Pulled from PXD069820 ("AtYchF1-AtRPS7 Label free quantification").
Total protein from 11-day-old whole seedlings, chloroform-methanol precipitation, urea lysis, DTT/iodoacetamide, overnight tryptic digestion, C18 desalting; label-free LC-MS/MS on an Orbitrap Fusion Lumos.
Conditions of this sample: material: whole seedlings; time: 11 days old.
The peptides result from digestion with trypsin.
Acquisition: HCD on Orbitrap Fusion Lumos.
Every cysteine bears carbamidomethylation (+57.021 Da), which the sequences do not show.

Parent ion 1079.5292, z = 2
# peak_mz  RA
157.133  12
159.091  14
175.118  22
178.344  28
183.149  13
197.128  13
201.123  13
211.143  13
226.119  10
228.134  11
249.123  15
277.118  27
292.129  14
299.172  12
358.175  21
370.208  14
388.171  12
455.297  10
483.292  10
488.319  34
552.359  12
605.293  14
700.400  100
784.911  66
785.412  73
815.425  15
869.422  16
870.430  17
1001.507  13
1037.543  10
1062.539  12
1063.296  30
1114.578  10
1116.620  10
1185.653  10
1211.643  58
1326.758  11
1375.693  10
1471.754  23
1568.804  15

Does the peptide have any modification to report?
No modifications to list.

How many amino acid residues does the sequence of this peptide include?
18 residues.

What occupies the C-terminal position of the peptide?
R (arginine).

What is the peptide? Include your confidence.
FEEPSPPYPLWDPDSLIR (very strong, 99%)

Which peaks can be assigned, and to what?
immonium W (159.091); y1 (175.118); int PL-CO (183.149); int SL (201.123); int PL (211.143); a2 (249.123); b2 (277.118); int PPY (358.175); y4 (488.319); y6 (700.400); y13(2+) (784.911); y13(2+) M+1 (785.412); y7 (815.425); y8 (1001.507); y9 (1114.578); y10 (1211.643); y12 (1471.754); y13 (1568.804)